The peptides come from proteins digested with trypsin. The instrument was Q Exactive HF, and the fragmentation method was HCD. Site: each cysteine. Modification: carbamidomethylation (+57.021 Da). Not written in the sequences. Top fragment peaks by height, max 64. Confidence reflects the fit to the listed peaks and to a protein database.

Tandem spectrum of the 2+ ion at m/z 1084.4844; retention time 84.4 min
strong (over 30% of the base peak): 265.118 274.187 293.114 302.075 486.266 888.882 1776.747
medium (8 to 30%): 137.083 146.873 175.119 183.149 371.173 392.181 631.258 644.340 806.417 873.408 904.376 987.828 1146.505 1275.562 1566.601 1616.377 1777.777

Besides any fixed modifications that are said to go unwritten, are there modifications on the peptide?
Nope.

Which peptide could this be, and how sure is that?
EYVPLCMECLNDGTPDVR (prob. 0.90)

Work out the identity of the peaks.
175.119 y1
265.118 a2
274.187 y2
293.114 b2
371.173 int PLC
392.181 b3
486.266 y4
631.258 int PLCME
644.340 y6
873.408 y8
888.882 y15(2+)
1146.505 y10
1275.562 y11
1776.747 y15